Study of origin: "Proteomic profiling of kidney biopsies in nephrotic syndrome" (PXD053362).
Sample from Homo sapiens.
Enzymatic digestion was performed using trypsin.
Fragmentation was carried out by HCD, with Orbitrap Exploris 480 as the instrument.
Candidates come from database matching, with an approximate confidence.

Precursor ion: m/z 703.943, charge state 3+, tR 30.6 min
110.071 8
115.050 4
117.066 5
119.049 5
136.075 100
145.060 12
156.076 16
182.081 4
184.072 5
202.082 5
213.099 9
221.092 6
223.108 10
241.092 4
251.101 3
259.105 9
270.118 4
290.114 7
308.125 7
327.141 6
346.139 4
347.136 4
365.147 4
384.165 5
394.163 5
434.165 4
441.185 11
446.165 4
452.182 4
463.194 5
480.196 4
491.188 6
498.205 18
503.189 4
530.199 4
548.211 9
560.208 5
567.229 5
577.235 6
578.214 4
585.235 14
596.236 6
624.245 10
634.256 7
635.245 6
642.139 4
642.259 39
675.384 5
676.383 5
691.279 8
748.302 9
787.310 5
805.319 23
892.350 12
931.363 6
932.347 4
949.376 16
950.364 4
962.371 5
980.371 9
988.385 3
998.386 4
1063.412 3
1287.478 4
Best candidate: GSYGSGGSSYGSGGGSYGSGGGGGGH [0.99]
Formula: C84H116N28O37
Matched intensity: 78%
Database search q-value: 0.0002
Source protein: Keratin, type II cytoskeletal 1 (KRT1, P04264)
Residues: 550-575
Specificity: one end was not made by the enzyme
Stretches of unproven order: G1-S2, G6-S12
Explained peaks: 110.071 imm H; 115.050 internal GG; 117.066 a(2); 136.075 imm Y; 145.060 b(2); 156.076 y(1); 184.072 internal GSG-H2O; 202.082 internal GSG; 213.099 y(2); 221.092 y(6) 2+; 223.108 internal SY-CO; 251.101 internal SY; 259.105 internal GSGG; 270.118 y(3); 290.114 b(3)-H2O; 308.125 b(3); 327.141 y(4); 347.136 b(4)-H2O; 365.147 b(4); 384.165 y(5); 394.163 y(10)-H2O 2+; 434.165 b(5)-H2O; 441.185 y(6); 452.182 b(5); 491.188 b(6)-H2O; 498.205 y(7); 548.211 b(7)-H2O; 567.229 y(8)-H2O; 585.235 y(8); 624.245 y(9)-H2O; 635.245 b(8)-H2O; 642.259 y(9); 787.310 y(10)-H2O; 805.319 y(10); 892.350 y(11); 931.363 y(12)-H2O; 949.376 y(12); 988.385 y(13)-H2O; 1063.412 y(14); 1287.478 b(16)-H2O